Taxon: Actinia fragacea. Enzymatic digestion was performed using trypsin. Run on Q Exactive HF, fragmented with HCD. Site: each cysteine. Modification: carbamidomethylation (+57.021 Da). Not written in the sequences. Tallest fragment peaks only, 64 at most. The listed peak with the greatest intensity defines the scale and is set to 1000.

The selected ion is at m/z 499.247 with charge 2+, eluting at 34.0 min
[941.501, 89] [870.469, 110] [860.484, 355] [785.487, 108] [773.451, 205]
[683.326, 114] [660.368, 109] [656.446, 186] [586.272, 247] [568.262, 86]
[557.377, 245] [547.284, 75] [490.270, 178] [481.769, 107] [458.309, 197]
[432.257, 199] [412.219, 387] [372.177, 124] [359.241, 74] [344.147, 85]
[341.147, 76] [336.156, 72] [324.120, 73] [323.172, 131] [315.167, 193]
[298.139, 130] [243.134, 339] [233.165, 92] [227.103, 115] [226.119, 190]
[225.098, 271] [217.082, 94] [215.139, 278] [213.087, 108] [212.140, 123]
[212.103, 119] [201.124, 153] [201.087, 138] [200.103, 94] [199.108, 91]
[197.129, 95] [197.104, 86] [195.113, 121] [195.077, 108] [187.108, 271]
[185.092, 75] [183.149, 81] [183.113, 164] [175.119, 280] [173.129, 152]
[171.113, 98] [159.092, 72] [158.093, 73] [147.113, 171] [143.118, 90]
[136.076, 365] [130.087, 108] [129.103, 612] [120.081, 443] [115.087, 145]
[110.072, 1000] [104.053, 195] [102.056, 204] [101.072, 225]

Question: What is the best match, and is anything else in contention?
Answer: {"IEEVDPPQA": "almost certain"}

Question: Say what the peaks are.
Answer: 101.072 imm(Q) | 102.056 imm(E) | 200.103 y2-H2O | 201.087 y2-NH3 | 215.139 a2 | 243.134 b2 | 298.139 y3-NH3 | 315.167 y3 | 372.177 b3 | 412.219 y4 | 568.262 b5-H2O | 586.272 b5 | 683.326 b6

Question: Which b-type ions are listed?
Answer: b2, b3, b5 and b6.

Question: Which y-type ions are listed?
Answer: y3 and y4.